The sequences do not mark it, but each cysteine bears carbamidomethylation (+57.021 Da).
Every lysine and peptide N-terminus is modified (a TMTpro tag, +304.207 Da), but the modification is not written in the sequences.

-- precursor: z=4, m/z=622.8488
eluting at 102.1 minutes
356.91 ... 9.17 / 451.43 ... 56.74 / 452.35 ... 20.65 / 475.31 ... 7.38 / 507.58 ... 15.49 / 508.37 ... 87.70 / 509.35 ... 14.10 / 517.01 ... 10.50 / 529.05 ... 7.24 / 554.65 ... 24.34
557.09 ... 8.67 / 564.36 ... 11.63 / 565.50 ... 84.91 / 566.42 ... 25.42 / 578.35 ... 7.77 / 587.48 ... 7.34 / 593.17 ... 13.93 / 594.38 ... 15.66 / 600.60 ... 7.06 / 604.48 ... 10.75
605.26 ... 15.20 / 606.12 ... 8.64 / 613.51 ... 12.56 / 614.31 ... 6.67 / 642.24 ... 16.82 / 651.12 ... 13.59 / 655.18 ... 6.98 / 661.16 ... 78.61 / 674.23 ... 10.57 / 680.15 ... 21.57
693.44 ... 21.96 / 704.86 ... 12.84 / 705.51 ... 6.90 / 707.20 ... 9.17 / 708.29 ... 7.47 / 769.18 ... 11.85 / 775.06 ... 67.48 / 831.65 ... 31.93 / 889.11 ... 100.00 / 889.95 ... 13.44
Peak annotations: 451.43 y1 +K | 508.37 y2 +G | 356.91 y4^2 +FG | 693.44 b9^2 | 775.06 b10^2 +Y | 831.65 b11^2 +I | 889.11 b12^2 +D | 565.50 y3 or b2 | 452.35 y1+i | 509.35 y2+i
Ranked matches:
  IFHIVENDLYIDFGGK (confidence 90%)
Theoretical neutral mass: 2487.3659 Da
Explained intensity: 54%
Backbone bonds with an ion: 6 of 15
Source protein: Small ribosomal subunit protein bS1m (MRPS28, Q9Y2Q9)
Location: 104-119
Organism: Homo sapiens
Residues whose order the peaks leave open: I1-L9, F13-G14

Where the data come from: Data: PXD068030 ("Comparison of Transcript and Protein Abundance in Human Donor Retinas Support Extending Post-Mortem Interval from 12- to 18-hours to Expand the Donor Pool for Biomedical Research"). The sample comes from Homo sapiens. Conditions of this sample: material: retina (macular punch inferior to fovea); mixed in multiplex: post-mortem interval 12 h and 18 h, 7 donors; fraction: high pH fraction 32% acetonitrile. Protease for the digest: trypsin. Acquired on Orbitrap Eclipse with CID. Expect fragment mass errors of up to 0.5 m/z.